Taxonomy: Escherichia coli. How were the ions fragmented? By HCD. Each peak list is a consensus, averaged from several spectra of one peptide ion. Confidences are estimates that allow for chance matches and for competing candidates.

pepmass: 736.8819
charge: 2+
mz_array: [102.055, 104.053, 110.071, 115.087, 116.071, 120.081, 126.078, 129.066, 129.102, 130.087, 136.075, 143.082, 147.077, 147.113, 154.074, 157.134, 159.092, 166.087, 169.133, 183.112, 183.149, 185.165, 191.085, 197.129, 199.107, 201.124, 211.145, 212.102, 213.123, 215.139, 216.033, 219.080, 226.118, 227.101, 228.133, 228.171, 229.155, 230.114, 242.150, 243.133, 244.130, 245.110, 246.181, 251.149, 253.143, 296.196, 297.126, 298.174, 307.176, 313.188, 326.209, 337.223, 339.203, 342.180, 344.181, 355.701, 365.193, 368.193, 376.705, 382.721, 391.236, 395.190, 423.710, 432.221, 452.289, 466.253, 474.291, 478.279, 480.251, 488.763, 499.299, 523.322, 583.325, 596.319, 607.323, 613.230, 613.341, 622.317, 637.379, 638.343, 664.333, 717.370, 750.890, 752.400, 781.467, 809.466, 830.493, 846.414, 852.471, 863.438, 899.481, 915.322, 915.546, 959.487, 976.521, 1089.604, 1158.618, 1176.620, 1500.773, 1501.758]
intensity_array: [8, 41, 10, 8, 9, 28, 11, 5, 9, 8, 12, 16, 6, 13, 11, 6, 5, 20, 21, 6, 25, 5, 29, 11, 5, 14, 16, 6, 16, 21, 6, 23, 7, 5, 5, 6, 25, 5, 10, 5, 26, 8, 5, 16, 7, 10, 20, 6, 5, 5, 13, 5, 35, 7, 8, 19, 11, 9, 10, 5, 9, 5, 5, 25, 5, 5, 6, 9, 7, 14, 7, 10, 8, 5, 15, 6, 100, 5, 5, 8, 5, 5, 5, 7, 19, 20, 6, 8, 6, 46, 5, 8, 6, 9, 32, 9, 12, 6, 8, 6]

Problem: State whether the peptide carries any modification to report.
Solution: The answer is no.

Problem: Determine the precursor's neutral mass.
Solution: Take the m/z, subtract 1.00728, multiply what remains by 2, and you get 1471.749 Da.

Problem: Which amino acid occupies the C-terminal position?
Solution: Phenylalanine [F].

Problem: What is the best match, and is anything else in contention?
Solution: LHNIEQQLLSMF (very high, 99%)

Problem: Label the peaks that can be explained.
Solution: 166.087 y1 | 297.126 y2 | 251.149 b2 | 365.193 b3 | 478.279 b4 | 607.323 b5 | 368.193 b6(2+) | 863.438 b7 | 432.221 b7(2+) | 976.521 b8 | 488.763 b8(2+) | 1089.604 b9 | 717.370 b6-18 | 846.414 b7-17 | 423.710 b7-17(2+) | 959.487 b8-17 | 480.251 b8-17(2+) | 1158.618 b10-18 | 102.055 imm(E) | 104.053 imm(M) | 110.071 imm(H) | 120.081 imm(F)

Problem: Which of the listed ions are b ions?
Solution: b2, b3, b4, b5, b6, b7, b8 and b9.

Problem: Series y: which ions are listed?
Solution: y1 and y2.